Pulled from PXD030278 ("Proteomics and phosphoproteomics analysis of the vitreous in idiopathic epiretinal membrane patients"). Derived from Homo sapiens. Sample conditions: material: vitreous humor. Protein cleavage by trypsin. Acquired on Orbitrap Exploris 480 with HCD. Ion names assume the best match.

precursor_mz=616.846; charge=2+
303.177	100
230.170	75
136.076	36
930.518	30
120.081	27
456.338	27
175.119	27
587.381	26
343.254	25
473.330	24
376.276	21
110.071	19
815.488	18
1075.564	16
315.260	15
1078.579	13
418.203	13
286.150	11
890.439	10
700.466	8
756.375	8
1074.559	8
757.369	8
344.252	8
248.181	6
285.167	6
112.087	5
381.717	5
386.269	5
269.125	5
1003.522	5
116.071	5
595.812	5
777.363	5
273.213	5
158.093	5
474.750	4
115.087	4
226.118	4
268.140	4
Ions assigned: 303.177 y2 | 230.170 tag ion | 930.518 b6 | 456.338 b2 | 175.119 y1 | 587.381 b3 | 343.254 b1 | 815.488 b5 | 315.260 a1 | 418.203 y3 | 286.150 y2-17 | 890.439 y7 | 700.466 b4 | 285.167 y2-18 | 112.087 imm(R-17) | 777.363 y6 | 158.093 y1-17
Best candidate: (+229.16)-LLMLDDQR (confident, 99%)
Chemical formula: C50[13C]4H94N13[15N]O16S
Share of listed intensity explained: 62%
Species: Homo sapiens
Observed mass: 1231.677 Da
Stretches of unproven order: none